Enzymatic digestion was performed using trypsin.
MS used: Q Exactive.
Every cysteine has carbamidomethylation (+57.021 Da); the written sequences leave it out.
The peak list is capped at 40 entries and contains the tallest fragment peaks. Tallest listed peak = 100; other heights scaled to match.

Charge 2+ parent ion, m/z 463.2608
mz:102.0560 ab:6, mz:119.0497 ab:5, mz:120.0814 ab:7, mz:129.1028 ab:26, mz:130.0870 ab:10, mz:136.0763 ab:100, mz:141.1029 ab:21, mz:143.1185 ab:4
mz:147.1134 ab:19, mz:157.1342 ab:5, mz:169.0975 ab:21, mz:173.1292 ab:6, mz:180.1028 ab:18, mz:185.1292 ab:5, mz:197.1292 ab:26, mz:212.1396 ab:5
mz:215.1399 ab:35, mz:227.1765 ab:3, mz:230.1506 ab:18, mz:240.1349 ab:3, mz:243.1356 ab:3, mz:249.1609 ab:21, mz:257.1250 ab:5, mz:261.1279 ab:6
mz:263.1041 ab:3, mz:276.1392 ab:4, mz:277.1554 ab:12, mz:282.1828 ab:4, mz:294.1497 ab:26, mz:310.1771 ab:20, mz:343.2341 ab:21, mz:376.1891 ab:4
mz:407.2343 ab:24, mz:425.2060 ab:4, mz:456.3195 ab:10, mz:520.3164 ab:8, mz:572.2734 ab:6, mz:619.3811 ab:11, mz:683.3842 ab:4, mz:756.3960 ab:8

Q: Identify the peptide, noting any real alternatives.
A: ELYILM[Oxidation]K
Confidence in the match: 0.99

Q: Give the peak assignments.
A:
136.08	Imm-Y
215.14	a2
294.15	y2
129.10	y1-H2O
407.23	y3
249.16	int(LY-CO)
343.23	y3-CH4SO
147.11	y1
230.15	y2-CH4SO
277.16	int(LY)
619.38	y5-CH4SO
130.09	y1-NH3
456.32	y4-CH4SO
520.32	y4
261.13	int(LM[Oxidation])
102.06	a1
683.38	y5
276.14	y2-H2O
243.14	b2
227.18	int(IL)
Apparently also in the isolation window: APAIFDYK (2+, m/z 462.75): b2 169.10, b3 240.13, y2 310.18, y3 425.21, y4 572.27, y6 756.40